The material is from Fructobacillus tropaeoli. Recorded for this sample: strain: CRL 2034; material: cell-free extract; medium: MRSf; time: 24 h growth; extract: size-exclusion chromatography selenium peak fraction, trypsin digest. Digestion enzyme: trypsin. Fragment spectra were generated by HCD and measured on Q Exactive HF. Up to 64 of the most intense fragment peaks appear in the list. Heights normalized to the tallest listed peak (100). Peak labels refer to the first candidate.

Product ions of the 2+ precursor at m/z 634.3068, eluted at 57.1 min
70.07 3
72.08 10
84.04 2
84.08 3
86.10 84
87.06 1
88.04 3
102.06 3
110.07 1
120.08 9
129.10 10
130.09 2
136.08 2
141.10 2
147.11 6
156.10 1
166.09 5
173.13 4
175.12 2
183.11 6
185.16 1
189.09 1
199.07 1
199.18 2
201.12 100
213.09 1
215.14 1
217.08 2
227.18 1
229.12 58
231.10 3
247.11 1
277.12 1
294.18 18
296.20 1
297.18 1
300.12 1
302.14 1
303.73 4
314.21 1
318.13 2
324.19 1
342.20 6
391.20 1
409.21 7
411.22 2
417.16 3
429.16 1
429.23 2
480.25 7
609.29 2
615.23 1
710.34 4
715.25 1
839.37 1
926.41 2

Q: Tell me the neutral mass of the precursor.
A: 1266.599 Da, found by subtracting 1.00728 from the m/z and multiplying the difference by 2.

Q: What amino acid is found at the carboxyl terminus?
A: Lysine, written K.

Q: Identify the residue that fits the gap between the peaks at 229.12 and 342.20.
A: The gap equals 113.08 and corresponds to leucine or isoleucine (L/I), which has a residue mass of 113.08.

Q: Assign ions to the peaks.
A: 84.04 = E-H2O immonium, 84.08 = K-NH3 immonium, 86.10 = L/I immonium, 88.04 = a(1), 102.06 = E immonium, 120.08 = F immonium, 129.10 = y(1)-H2O, 130.09 = y(1)-NH3, 147.11 = y(1), 189.09 = SE-CO internal, 199.07 = SE-H2O internal, 199.18 = LL-CO internal, 201.12 = a(2), 213.09 = ET-H2O internal, 217.08 = SE internal, 227.18 = LL internal, 229.12 = b(2), 231.10 = ET internal, 294.18 = y(2), 300.12 = SET-H2O internal, 302.14 = TEA internal, 314.21 = a(3), 318.13 = SET internal, 324.19 = b(3)-H2O, 342.20 = b(3), 391.20 = y(3)-H2O, 409.21 = y(3), 411.22 = b(4)-H2O, 417.16 = TEAD internal, 429.23 = b(4), 480.25 = y(4), 609.29 = y(5), 710.34 = y(6), 839.37 = y(7), 926.41 = y(8)

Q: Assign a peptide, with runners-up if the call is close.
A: {"DLLSETEADFK": "secure"}

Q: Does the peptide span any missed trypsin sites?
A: None.

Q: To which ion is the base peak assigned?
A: m/z 201.12 is labelled a(2), which refers to the first 2 residues (DL), charge 1+, minus CO.

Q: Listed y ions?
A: y1, y2, y3, y4, y5, y6, y7 and y8.

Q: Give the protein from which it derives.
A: Bifunctional purine biosynthesis protein PurH (purH, A0A3F3H2U7), residues 372 to 382.